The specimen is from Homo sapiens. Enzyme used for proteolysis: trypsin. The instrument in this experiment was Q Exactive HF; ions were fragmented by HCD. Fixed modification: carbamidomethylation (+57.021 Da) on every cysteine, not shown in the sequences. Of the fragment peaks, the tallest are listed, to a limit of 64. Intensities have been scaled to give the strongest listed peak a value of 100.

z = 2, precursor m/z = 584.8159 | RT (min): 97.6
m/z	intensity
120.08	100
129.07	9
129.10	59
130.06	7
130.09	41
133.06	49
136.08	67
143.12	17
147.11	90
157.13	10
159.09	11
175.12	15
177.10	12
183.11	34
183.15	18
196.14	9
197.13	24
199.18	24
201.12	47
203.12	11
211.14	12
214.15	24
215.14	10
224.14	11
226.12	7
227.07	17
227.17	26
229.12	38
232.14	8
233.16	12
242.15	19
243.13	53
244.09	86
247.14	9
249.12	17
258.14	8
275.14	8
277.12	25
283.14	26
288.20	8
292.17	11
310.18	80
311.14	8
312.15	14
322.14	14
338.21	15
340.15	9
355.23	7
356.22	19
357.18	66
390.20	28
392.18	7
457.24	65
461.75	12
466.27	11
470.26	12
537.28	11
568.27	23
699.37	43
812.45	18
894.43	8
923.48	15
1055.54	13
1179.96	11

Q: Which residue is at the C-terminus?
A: Lysine, written K.

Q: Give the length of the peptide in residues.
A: Residue count: 9.

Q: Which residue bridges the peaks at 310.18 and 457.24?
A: Observed difference: 147.06. Matching residue: phenylalanine (F). Residue mass: 147.07.

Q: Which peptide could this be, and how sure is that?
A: LDQLIEFYK, 99%

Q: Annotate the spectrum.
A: 120.08 -> imm. F, 129.10 -> y1-H2O, 130.09 -> y1-NH3, 136.08 -> imm. Y, 147.11 -> y1, 199.18 -> int(LI-CO), 201.12 -> a2, 214.15 -> int(QL-CO), 215.14 -> int(IE-CO), 227.17 -> int(LI), 229.12 -> b2, 242.15 -> int(QL), 243.13 -> int(IE), 244.09 -> int(DQ), 249.12 -> int(EF-CO), 277.12 -> int(EF), 283.14 -> int(FY-CO), 292.17 -> y2-H2O, 310.18 -> y2, 311.14 -> int(FY), 338.21 -> int(LIE-H2O), 340.15 -> b3-NH3, 355.23 -> int(QLI), 356.22 -> int(LIE), 357.18 -> b3, 390.20 -> int(IEF), 457.24 -> y3, 461.75 -> y7-H2O^2, 470.26 -> b4, 568.27 -> y4-H2O, 699.37 -> y5, 812.45 -> y6, 923.48 -> y7-NH3, 1055.54 -> y8